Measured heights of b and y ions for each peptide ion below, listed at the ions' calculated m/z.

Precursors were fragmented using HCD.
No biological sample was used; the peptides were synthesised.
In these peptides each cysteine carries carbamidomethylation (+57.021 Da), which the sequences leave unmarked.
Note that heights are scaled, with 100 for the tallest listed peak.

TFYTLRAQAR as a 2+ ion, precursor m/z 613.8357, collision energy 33
175.119 (100) y1+
246.156 (7) y2+
249.123 (87) b2+
357.722 (6) y6++
374.215 (6) y3+
408.246 (6) y7++
412.187 (15) b3+
445.252 (33) y4+
489.778 (19) y8++
491.261 (10) b8++
513.234 (5) b4+
714.437 (3) y6+
782.420 (11) b6+
815.485 (5) y7+
978.548 (6) y8+
981.515 (11) b8+
1052.552 (30) b9+

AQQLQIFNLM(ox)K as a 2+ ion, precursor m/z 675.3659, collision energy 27
147.113 (13) y1+
200.103 (100) b2+
294.148 (24) y2+
328.162 (91) b3+
407.232 (17) y3+
441.246 (31) b4+
455.247 (1) y7++
511.789 (1) y8++
521.275 (39) y4+
569.304 (13) b5+
575.818 (11) y9++
639.847 (3) y10++
668.344 (61) y5+
682.388 (10) b6+
781.428 (43) y6+
829.457 (5) b7+
909.486 (45) y7+
943.500 (1) b8+
1022.570 (38) y8+
1056.584 (2) b9+
1150.629 (36) y9+
1203.619 (1) b10+

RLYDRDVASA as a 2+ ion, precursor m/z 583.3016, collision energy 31
177.087 (20) y2+
248.124 (3) y3+
270.192 (2) b2+
352.696 (8) b5++
410.209 (85) b6++
433.256 (3) b3+
459.743 (7) b7++
495.262 (16) b8++
538.778 (20) b9++
548.283 (100) b4+
618.321 (44) y6+
704.384 (1) b5+
733.348 (4) y7+
896.411 (12) y8+
1009.495 (18) y9+

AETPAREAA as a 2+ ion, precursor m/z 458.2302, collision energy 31
161.092 (2) y2+
201.087 (49) b2+
302.135 (7) b3+
307.666 (37) y6++
358.190 (5) y7++
446.236 (4) y4+
517.273 (16) y5+
614.326 (100) y6+
715.373 (40) y7+
826.405 (5) b8+
844.416 (3) y8+

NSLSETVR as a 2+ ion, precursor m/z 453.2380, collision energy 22
175.119 (4) y1+
202.082 (37) b2+
274.187 (3) y2+
315.166 (23) b3+
352.701 (4) y6++
375.235 (9) y3+
396.217 (5) y7++
402.198 (3) b4+
504.278 (18) y4+
591.310 (100) y5+
704.394 (60) y6+
791.426 (9) y7+